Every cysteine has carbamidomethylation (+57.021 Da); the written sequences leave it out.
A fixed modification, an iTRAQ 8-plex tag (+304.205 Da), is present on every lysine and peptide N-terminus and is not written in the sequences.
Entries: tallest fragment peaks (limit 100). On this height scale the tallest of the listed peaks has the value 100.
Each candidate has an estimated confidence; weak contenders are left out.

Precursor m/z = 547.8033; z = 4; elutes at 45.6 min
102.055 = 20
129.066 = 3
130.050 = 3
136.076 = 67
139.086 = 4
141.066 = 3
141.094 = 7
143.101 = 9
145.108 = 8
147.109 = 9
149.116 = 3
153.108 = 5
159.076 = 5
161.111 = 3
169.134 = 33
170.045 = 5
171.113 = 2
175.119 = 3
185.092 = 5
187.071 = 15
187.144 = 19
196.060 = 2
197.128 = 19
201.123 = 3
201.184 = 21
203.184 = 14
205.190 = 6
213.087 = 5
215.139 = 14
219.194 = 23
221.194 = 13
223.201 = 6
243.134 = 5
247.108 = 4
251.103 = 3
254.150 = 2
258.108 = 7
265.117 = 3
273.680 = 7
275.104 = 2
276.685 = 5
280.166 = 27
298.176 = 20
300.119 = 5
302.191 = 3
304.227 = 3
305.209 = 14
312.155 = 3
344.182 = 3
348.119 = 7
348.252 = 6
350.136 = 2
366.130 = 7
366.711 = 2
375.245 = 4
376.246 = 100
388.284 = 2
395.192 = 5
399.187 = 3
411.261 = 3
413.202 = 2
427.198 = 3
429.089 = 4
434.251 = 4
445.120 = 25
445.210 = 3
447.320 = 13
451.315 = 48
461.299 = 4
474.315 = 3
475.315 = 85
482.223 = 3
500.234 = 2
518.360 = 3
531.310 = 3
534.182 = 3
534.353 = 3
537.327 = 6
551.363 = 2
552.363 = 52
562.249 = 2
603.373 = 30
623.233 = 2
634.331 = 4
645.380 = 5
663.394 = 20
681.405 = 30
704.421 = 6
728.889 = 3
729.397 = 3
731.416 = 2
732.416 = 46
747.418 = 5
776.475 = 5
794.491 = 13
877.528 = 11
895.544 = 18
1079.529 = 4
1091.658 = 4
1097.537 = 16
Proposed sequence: AVAGEYSDPVTLETK - 99%
Modified residues: only the fixed ones
Theoretical neutral mass: 2187.1884 Da
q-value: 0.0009
Source protein: Fibronectin type III and SPRY domain containing 1-like (Fsd1l, A0A0G2JZ60)
Protein positions: 252-266
Precursor neutral mass: 2187.184 Da
Explained peaks: y1 (451.32) | y2 (552.36) | y2(2+) (276.69) | y3 (681.41) | y4 (794.49) | y5 (895.54) | y7 (1091.66) | y10(2+) (728.89) | b1 (376.25) | b2 (475.32) | b4 (603.37) | b5 (732.42) | b8 (1097.54) | y2-H2O (534.35) | y3-H2O (663.39) | y4-H2O (776.48) | y5-H2O (877.53) | y7-H2O(2+) (537.33) | b8-H2O (1079.53) | a1 (348.25) | a2 (447.32) | a3 (518.36) | a5 (704.42) | internal AG (129.07) | internal GE-CO (159.08) | internal PV-CO (169.13) | internal VA (171.11) | internal DP-CO (185.09) | internal GE (187.07) | internal TL-CO (187.14) | internal PV (197.13) | internal VT (201.12) | internal DP (213.09) | internal TL (215.14) | internal LE (243.13) | internal YS (251.10) | internal AGE (258.11) | internal PVT-H2O (280.17) | internal PVT (298.18) | internal SDP (300.12) | internal DPV (312.16) | internal TLE (344.18) | internal YSD-H2O (348.12) | internal GEY (350.14) | internal YSD (366.13) | internal SDPV (399.19) | internal PVTL (411.26) | internal DPVT (413.20) | imm E (102.06) | imm Y (136.08) | intact tag (305.21) | y10(2+) isotope (729.40)

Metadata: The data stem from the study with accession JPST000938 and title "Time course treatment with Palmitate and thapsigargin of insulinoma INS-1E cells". The sample was prepared from Rattus rattus. Experimental condition: material: INS-1E insulinoma cells; strain: INS-1E. The digestion used trypsin. Fragmentation by HCD; spectra measured on LTQ Orbitrap Velos.